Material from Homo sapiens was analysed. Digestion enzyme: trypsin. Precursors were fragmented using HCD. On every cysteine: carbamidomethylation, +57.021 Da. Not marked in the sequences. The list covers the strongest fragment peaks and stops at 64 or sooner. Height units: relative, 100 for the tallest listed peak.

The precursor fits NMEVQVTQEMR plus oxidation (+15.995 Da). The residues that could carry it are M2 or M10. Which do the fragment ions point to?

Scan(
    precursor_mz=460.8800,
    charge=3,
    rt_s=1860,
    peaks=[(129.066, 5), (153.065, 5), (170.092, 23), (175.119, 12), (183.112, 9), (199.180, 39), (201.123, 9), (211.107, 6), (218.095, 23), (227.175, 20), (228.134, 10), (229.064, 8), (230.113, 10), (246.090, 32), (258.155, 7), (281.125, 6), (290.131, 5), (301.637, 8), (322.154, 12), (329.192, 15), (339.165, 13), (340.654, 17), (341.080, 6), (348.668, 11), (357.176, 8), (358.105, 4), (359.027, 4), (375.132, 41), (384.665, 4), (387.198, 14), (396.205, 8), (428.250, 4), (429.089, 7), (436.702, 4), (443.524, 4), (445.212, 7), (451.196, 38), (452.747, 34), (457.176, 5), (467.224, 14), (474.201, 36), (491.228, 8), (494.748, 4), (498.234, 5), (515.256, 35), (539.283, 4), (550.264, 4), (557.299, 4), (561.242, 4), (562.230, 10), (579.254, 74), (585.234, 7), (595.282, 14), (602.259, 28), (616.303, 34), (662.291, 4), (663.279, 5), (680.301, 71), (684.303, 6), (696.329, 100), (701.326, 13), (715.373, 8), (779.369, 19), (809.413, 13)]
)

A fit to b3 at 375.132, y4 at 579.254 and y5 at 680.301 is obtained with M10 and not with M2. Result: site M10, NMEVQVTQEM[+15.9949]R.

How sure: very strong, 99%
What each peak is:
ion	m/z
y4	579.254
y5	680.301
b3	375.132
y3	451.196
b4	474.201
y4-CH4SO	515.256
y5-CH4SO	616.303
b2	246.090
b5	602.259
a2	218.095
y6	779.369
y5 2+	340.654
y3-CH4SO	387.198
b6	701.326
EVQ-H2O internal	339.165
y2	322.154
y1	175.119
TQ internal	230.113
y4-NH3	562.230
VQ internal	228.134
VT internal	201.123
VT-H2O internal	183.112
EVQ internal	357.176
y6-CH4SO	715.373
b2-NH3	229.064
b5-NH3	585.234
y2-CH4SO	258.155
y7-H2O 2+	445.212
y4-H2O 2+	281.125
b6-NH3	684.303
y4 2+	290.131
y5-NH3	663.279
y2-NH3 2+	153.065
b4-NH3	457.176
y5-H2O	662.291
y4-H2O	561.242
b3-NH3	358.105
y8-H2O 2+	494.748
VQVT internal	428.250